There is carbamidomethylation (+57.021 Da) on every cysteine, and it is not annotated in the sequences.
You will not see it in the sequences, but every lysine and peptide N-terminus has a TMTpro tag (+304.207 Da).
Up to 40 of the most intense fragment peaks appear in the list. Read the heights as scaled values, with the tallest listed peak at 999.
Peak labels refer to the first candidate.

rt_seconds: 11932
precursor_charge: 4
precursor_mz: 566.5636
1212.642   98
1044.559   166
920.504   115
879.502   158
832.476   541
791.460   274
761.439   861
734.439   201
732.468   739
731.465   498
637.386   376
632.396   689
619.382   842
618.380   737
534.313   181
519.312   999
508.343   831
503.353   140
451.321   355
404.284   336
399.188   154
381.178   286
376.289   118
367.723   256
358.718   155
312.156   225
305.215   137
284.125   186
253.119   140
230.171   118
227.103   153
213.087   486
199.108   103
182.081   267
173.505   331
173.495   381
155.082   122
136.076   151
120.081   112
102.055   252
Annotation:
451.321 y1
508.343 y2
637.386 y3
734.439 y4
367.723 y4²⁺
791.460 y5
920.504 y6
404.284 b1
519.312 b2
632.396 b3
761.439 b4
832.476 b5
1044.559 b7
619.382 y3-H2O
358.718 y4-H2O²⁺
1212.642 b9-H2O
376.289 a1
155.082 GP internal
199.108 PE-CO internal
213.087 PD internal
227.103 PE internal
284.125 APD internal
312.156 PDV internal
399.188 PDVS internal
102.055 Imm-E
305.215 intact tag
Peptide matches:
- VDIEAPDVSIEGPEGK (0.99)
PTMs: only the fixed ones | Elemental formula: C87[13C]14H165N19[15N]4O34 | Theoretical neutral mass: 2262.2240 Da | Mass error: +0.6 ppm | Matched intensity: 68% | Bonds covered: 12 of 15 | Precursor neutral mass: 2262.225 Da | Order not fixed by the main ion series: P6-D7, V8-I10

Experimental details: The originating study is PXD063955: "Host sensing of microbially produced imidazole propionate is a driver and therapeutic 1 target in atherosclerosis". Sample organism: Mus musculus. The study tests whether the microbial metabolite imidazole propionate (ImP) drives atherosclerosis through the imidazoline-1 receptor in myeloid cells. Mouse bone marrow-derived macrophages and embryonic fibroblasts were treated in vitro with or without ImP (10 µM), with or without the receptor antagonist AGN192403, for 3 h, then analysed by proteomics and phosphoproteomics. enzyme=trypsin. The mass spectrometer used was Orbitrap Fusion, with HCD as the fragmentation method.